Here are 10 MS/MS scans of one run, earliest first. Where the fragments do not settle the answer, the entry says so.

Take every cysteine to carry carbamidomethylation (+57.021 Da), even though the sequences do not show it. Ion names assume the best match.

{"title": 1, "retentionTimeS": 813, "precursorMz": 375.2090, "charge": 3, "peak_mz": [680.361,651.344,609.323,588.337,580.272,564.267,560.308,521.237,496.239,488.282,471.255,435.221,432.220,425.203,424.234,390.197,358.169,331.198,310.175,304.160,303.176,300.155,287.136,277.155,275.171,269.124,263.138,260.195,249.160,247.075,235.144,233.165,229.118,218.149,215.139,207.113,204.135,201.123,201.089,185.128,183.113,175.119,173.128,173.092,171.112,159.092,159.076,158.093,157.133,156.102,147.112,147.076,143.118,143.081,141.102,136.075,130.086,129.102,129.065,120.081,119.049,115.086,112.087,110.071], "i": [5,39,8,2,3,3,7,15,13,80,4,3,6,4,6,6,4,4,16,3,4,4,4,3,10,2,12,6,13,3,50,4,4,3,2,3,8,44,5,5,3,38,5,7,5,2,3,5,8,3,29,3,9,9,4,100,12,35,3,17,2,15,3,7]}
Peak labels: -
Assignment: no reliable match
Neutral mass: 1122.605 Da

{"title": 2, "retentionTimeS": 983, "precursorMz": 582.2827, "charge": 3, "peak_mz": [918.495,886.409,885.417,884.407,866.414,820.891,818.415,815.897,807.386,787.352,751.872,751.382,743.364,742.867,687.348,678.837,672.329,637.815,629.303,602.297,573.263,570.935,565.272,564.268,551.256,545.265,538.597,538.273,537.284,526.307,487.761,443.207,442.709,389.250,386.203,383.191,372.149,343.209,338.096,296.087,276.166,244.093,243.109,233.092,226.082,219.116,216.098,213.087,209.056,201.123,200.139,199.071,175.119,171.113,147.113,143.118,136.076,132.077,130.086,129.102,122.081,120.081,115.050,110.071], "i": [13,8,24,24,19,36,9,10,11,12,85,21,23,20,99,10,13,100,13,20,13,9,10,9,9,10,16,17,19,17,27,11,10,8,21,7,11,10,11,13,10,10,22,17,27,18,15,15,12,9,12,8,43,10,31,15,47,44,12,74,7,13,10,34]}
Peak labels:
* 175.119 = y1+ +R
* 276.166 = y2+ +T
* 389.250 = y3+ +L
* 526.307 = y4+ +H
* 818.415 = y6+ +YE
* 487.761 = y7++ +R
* 602.297 = y9++ +ND
* 637.815 = y10++ +A
* 687.348 = y11++ +V
* 751.872 = y12++ +E
* 815.897 = y13++ +Q
* 243.109 = b2+ +NQ
* 372.149 = b3+ +E
* 629.303 = y10-NH3++
* 678.837 = y11-NH3++
* 742.867 = y12-H2O++
* 743.364 = y12-NH3++
* 807.386 = y13-NH3++
* 226.082 = b2-NH3+
* 143.118 = internal VA-CO
* 171.113 = internal VA
* 110.071 = immonium H
* 136.076 = immonium Y
Assignment: NQEVANDRYEHLTR [very likely]
Mods: none | Calculated monoisotopic mass: 1743.8289 Da | Matched intensity: 50% | Neutral mass: 1743.826 Da

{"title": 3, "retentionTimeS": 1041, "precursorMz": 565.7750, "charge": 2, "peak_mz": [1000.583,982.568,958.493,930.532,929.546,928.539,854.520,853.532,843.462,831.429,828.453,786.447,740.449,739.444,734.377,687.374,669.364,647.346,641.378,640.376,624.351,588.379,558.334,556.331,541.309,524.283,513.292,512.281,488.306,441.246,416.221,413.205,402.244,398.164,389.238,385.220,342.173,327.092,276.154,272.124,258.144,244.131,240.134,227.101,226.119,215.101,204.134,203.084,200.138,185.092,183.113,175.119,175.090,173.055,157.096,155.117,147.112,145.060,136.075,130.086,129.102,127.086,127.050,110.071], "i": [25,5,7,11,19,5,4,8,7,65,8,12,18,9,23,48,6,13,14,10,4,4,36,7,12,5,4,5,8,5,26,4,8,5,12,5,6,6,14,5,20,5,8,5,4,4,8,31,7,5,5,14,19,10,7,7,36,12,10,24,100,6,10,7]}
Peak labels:
* 175.119 = y1+ +R
* 402.244 = y3+ +QV
* 558.334 = y5+ +GV
* 687.374 = y6+ +E
* 786.447 = y7+ +V
* 843.462 = y8+ +G
* 958.493 = y9+ +N[Deamidated]
* 173.055 = b2+ +GD
* 385.220 = y3-NH3+
* 541.309 = y5-NH3+
* 669.364 = y6-H2O+
* 327.092 = b4-H2O+
* 145.060 = a2+
* 272.124 = internal N[Deamidated]GV
Assignment: GDN[Deamidated]GVEGVQVR [near certain]
Mods: deamidation on N3 | Calculated monoisotopic mass: 1129.5364 Da | Matched intensity: 22% | Neutral mass: 1129.535 Da

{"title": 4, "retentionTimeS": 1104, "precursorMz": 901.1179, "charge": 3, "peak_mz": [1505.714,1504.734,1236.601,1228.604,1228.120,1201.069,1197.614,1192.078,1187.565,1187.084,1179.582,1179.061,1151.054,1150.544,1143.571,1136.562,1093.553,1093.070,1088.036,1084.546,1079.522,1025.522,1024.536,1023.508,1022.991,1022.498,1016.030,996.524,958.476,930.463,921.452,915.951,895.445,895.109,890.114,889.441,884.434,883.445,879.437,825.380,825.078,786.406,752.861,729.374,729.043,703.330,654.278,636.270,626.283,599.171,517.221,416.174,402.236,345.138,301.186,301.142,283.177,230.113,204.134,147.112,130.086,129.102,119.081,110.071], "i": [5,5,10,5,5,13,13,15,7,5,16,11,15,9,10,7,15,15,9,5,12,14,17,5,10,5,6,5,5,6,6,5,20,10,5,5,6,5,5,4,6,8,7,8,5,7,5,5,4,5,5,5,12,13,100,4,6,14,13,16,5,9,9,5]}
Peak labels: -
Assignment: unassigned
Neutral mass: 2700.332 Da

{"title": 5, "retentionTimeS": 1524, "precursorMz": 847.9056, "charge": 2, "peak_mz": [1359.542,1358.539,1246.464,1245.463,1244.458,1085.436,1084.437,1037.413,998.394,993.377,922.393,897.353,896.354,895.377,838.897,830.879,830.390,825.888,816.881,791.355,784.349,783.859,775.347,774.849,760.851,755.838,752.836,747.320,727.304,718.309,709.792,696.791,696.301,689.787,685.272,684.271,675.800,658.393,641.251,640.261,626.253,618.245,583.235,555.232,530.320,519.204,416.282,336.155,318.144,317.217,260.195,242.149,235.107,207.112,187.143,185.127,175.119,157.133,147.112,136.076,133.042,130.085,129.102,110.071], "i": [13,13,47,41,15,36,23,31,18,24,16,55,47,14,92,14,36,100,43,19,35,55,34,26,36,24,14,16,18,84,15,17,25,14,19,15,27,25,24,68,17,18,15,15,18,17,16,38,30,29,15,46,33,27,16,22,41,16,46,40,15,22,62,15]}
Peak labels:
* 147.112 = y1+ +K
* 260.195 = y2+ +I
* 317.217 = y3+ +G
* 416.282 = y4+ +V
* 530.320 = y5+ +N
* 658.393 = y6+ +Q
* 755.838 = y14++
* 791.355 = y15++ +A
* 185.127 = b2+ +LA
* 242.149 = b3+ +G
* 922.393 = b9+
* 1037.413 = b10+ +D
* 129.102 = y1-H2O+
* 130.085 = y1-NH3+
* 519.204 = y9-NH3++
* 583.235 = y10-NH3++
* 747.320 = y14-NH3++
* 157.133 = a2+
* 838.897 = precursor-H2O++
Assignment: LAGLTGQNEDQNVGIK and a calcium ion in place of two protons (+37.947 Da), position not fixed by the fragments [very likely]
Neutral mass: 1693.797 Da

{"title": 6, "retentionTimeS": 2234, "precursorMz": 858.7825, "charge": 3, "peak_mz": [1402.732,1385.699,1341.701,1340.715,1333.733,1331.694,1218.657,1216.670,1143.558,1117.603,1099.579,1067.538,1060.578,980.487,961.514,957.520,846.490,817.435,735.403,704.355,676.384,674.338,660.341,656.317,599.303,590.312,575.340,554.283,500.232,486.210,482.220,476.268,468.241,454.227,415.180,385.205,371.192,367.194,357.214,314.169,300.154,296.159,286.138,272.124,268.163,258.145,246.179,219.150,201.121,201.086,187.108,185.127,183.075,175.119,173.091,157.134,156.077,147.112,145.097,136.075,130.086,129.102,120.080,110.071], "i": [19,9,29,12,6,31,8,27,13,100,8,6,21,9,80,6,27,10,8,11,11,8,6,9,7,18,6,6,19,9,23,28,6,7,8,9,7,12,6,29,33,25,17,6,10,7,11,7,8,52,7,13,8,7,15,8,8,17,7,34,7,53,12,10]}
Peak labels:
* 147.112 = y1+ +K
* 246.179 = y2+ +V
* 674.338 = y12++
* 300.154 = b3+ +LGE
* 415.180 = b4+ +D
* 599.303 = b6+ +IA
* 656.317 = b7+ +G
* 129.102 = y1-H2O+
* 130.086 = y1-NH3+
* 357.214 = y3-H2O+
Assignment: LGEDIAGSLQLQIEELAAAM[Oxidation]QEVK with an M+2 precursor [likely]
Neutral mass: 2573.326 Da (M+2 peak)

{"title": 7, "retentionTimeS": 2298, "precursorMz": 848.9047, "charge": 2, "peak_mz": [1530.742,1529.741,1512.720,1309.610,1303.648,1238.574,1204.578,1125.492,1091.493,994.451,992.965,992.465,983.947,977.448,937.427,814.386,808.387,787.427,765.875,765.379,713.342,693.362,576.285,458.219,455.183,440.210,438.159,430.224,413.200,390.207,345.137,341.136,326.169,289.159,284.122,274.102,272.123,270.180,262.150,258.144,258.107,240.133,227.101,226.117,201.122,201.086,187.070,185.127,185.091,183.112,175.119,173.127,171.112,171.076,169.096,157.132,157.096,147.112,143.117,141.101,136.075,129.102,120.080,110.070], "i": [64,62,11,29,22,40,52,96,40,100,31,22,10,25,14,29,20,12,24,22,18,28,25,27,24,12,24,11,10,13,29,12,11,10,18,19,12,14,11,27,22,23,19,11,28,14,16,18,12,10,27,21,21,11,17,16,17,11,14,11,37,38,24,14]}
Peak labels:
* 175.119 = y1+ +R
* 289.159 = y2+ +N
* 693.362 = y6+
* 808.387 = y7+ +D
* 937.427 = y8+ +E
* 994.451 = y9+ +G
* 1125.492 = y10+ +M
* 1238.574 = y11+ +L
* 1309.610 = y12+ +A
* 201.122 = b2+ +LS
* 258.144 = b3+ +G
* 458.219 = b5+ +EA
* 183.112 = b2-H2O+
* 240.133 = b3-H2O+
* 440.210 = b5-H2O+
* 173.127 = a2+
* 430.224 = a5+
* 258.107 = internal GEA
* 274.102 = internal SGE
* 345.137 = internal SGEA
* 120.080 = immonium F
Assignment: LSGEALMGEDSFGINR with an M+1 precursor [near certain]
Mods: none | Calculated monoisotopic mass: 1694.7934 Da | Matched intensity: 40% | Neutral mass: 1695.795 Da (M+1 peak)

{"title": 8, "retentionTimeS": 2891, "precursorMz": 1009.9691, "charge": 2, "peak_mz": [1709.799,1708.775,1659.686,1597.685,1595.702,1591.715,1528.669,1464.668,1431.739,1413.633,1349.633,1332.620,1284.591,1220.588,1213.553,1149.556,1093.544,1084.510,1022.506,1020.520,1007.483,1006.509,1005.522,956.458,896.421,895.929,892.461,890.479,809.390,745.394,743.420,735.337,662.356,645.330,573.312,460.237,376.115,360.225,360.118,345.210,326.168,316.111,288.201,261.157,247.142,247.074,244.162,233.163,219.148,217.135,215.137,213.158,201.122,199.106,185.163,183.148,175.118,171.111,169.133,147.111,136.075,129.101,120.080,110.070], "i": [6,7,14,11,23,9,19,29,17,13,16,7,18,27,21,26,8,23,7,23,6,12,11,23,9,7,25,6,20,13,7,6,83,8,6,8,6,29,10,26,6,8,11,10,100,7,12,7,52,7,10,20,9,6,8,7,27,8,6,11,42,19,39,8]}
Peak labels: -
Assignment: no confident match
Neutral mass: 2017.924 Da

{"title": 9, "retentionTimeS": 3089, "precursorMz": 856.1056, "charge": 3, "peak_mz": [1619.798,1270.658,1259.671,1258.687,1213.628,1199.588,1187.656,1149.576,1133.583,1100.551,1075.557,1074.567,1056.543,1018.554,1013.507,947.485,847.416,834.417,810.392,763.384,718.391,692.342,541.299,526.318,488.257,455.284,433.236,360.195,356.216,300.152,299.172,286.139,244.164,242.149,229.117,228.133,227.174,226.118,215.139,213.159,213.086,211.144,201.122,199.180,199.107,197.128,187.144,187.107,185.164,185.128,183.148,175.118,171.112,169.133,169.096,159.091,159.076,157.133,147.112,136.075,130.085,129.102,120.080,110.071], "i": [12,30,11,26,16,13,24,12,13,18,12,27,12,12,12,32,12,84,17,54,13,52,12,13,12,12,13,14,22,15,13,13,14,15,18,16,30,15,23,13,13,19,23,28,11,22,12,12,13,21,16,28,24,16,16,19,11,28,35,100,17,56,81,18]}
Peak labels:
* 175.118 = y1+ +R
* 360.195 = y3+ +GQ
* 488.257 = y4+ +Q
* 692.342 = y6+ +GF
* 763.384 = y7+ +A
* 834.417 = y8+ +A
* 947.485 = y9+ +I
* 1018.554 = y10+ +A
* 1133.583 = y11+ +N[Deamidated]
* 185.128 = b2+ +LA
* 300.152 = b3+ +D
* 1013.507 = b9+
* 1100.551 = b10+ +S
* 1213.628 = b11+ +L
* 1270.658 = b12+ +G
* 1619.798 = b15+ +YN[Deamidated]A
* 810.392 = b15++
* 157.133 = a2+
* 171.112 = internal LG
* 201.122 = internal IS
* 229.117 = internal DI
* 120.080 = immonium F
* 136.075 = immonium Y
Assignment: LADISRVEESLGYN[Deamidated]AIAAGFQGQR [toss-up]; LADISRVEESLGYNAIAAGFQGQR with an M+1 precursor [toss-up]
The 1 Da shift has two readings: isotope or deamidation.
Neutral mass: 2565.295 Da

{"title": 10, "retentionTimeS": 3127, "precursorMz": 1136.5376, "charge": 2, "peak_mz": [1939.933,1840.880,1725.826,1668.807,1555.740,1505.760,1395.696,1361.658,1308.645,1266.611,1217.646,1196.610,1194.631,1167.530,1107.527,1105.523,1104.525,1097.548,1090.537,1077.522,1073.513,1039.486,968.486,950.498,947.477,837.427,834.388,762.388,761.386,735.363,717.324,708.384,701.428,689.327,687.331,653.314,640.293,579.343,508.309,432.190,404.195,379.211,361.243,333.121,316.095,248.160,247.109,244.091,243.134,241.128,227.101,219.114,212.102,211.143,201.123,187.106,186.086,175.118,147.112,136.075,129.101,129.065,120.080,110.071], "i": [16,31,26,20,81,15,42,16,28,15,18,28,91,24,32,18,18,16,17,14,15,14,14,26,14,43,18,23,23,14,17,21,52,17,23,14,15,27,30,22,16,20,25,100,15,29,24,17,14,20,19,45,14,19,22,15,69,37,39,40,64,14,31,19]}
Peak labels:
* 147.112 = y1+ +K
* 248.160 = y2+ +T
* 361.243 = y3+ +L
* 508.309 = y4+ +F
* 579.343 = y5+ +A
* 708.384 = y6+ +E
* 837.427 = y7+ +E
* 950.498 = y8+ +L
* 1194.631 = y10+ +PF
* 1395.696 = y12+ +SN
* 1555.740 = y13+ +C
* 1668.807 = y14+ +I
* 1725.826 = y15+ +G
* 1840.880 = y16+ +N[Deamidated]
* 1939.933 = y17+ +V
* 186.086 = b2+ +GQ
* 333.121 = b3+ +M[Oxidation]
* 432.190 = b4+ +V
* 717.324 = b7+ +N[Deamidated]GI
* 129.101 = y1-H2O+
* 316.095 = b3-NH3+
* 404.195 = a4+
* 689.327 = a7+
* 1104.525 = precursor-CH4SO++
* 212.102 = internal NP
* 219.114 = internal M[Oxidation]V-CO
* 243.134 = internal LE
* 247.109 = internal M[Oxidation]V
* 687.331 = internal PFLEEA
* 120.080 = immonium F
Assignment: GQM[Oxidation]VN[Deamidated]GICSNPFLEEAFLTK [near certain]
Mods: oxidation on M3 and deamidation on N5 | Calculated monoisotopic mass: 2271.0552 Da | Matched intensity: 60% | Neutral mass: 2271.061 Da

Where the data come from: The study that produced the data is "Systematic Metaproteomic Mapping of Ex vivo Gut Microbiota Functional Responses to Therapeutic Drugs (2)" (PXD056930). The study tests how 312 therapeutic compounds affect the metaproteomes of six ex vivo cultured human gut microbiota, looking at functional redundancy and antimicrobial resistance proteins. This deposit holds two label-free runs from the drug-screen plates. Sample conditions: organism: human gut metagenome; material: feces (ex vivo cultured gut microbiota). Digestion of the proteins employed trypsin. Instrument: Orbitrap Exploris 480; fragmentation: HCD.